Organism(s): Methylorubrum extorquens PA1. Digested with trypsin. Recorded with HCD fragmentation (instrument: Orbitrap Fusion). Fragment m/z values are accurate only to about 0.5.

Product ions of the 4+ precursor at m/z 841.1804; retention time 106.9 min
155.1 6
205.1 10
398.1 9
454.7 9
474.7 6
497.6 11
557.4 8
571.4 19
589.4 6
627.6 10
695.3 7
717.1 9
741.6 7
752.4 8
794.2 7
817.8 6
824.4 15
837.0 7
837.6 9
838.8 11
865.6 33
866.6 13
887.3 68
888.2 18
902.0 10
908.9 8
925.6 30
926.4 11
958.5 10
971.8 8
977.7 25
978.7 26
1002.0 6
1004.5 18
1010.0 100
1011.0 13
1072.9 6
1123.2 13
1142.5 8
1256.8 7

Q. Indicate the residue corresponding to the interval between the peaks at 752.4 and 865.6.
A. Peak-to-peak difference 113.2; matches leucine or isoleucine (L/I), residue mass 113.1.

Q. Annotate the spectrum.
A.
m/z 205.1: b2
m/z 571.4: b6-H2O
m/z 589.4: b6
m/z 695.3: y7
m/z 717.1: y20+++
m/z 752.4: y8
m/z 794.2: y15-H2O++
m/z 837.0: p-H2O++++
m/z 838.8: y16++
m/z 865.6: y9
m/z 866.6: y9 isotope
m/z 887.3: y17++
m/z 902.0: y24+++
m/z 908.9: b25+++
m/z 925.6: y25+++
m/z 958.5: y26+++
m/z 977.7: y27+++
m/z 978.7: y10
m/z 1123.2: y21++

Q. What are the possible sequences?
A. {"FGMPGVAWRDPDFIPAYVLNHILGGGAFTSR": "99%"}

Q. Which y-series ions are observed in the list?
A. y7, y8, y9, y10, y16, y17, y20, y21, y24, y25, y26 and y27.

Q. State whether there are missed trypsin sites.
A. Yes, 1: after R9.

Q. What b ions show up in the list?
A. b2, b6 and b25.

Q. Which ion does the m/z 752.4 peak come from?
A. m/z 752.4 = y8; the last 8 residues (GGGAFTSR), charge 1+.